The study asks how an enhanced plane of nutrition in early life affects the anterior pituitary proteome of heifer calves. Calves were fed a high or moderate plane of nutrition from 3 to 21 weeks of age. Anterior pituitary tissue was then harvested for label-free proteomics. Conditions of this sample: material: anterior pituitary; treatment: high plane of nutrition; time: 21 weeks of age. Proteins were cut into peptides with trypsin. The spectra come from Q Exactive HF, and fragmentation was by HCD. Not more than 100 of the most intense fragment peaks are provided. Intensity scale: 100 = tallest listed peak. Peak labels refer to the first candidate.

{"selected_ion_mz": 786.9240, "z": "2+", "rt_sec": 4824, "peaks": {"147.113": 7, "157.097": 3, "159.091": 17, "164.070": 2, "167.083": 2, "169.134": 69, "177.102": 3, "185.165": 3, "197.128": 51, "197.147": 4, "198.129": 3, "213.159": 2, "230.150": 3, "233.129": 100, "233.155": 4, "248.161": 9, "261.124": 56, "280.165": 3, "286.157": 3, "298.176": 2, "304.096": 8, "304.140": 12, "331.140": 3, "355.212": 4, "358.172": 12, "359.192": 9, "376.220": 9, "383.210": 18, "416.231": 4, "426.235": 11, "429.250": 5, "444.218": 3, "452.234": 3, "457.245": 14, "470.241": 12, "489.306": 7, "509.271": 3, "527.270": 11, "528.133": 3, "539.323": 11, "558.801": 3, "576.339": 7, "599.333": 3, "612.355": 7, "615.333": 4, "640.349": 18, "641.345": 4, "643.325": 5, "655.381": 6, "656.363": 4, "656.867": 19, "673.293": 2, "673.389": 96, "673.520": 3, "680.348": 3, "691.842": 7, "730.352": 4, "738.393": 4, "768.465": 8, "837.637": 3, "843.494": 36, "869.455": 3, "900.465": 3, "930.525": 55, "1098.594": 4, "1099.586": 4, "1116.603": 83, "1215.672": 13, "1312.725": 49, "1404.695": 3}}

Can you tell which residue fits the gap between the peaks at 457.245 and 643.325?
The spacing of 186.080 matches tryptophan (W), whose residue mass is 186.079.

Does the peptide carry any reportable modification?
No, none.

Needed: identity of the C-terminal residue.
That is lysine (K).

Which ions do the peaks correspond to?
147.113 (y1 +K); 248.161 (y2 +T); 376.220 (y3 +Q); 489.306 (y4 +L); 576.339 (y5 +S); 673.389 (y6 +P); 843.494 (y8 +GL); 930.525 (y9 +S); 1116.603 (y10 +W); 558.801 (y10^2); 1215.672 (y11 +V); 1312.725 (y12 +P); 656.867 (y12^2); 738.393 (y13^2 +Y); 261.124 (b2 +PY); 358.172 (b3 +P); 457.245 (b4 +V); 643.325 (b5 +W); 730.352 (b6 +S); 900.465 (b8 +GL); 230.150 (y2-H2O); 359.192 (y3-NH3); 655.381 (y6-H2O); 656.363 (y6-NH3); 768.465 (y7-H2O); 1098.594 (y10-H2O); 1099.586 (y10-NH3); 599.333 (y11-H2O^2); 233.129 (a2); 429.250 (a4); 615.333 (a5); 169.134 (internal PV-CO); 197.128 (internal PV); 280.165 (internal LPS-H2O); 286.157 (internal VW); 298.176 (internal LPS); 331.140 (internal WSG); 383.210 (internal PVW); 426.235 (internal PSLQ); 470.241 (internal PVWS); 640.349 (internal PVWSGL); 159.091 (W immonium)

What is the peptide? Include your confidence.
PYPVWSGLPSLQTK, 99%